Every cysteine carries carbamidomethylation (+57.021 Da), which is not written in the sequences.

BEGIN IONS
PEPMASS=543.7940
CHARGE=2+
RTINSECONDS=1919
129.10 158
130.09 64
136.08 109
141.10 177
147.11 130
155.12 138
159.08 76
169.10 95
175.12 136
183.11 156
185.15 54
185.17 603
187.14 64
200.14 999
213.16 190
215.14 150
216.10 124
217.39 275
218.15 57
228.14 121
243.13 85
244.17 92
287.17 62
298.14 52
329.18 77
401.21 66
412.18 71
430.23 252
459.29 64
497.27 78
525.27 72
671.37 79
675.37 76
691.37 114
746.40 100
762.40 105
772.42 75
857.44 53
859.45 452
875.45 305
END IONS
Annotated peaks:
y1 +K	147.11
y6	691.37
y7 +A	762.40
y8 +P	859.45
y8(2+)	430.23
b2 +NI	228.14
b5 +PAE	525.27
y1-H2O	129.10
y1-NH3	130.09
a2	200.14
a5	497.27
internal PAE	298.14
internal NIT	329.18
Candidate: NIPAENITSK
Match confidence: secure
Modifications: none; Molecular formula: C46H79N13O17; Error: +1.6 ppm; Bonds covered: 5 of 9; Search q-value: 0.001; Observed mass: 1085.573 Da
Probable co-eluting peptide: VIEASEIQAK, charge 2, m/z 544.30; its peaks: b2 213.16, y2 218.15, y4 459.29, y6 675.37, y7 746.40, y8 875.45

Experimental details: Peptides were produced with trypsin as the protease. Fragmented by HCD.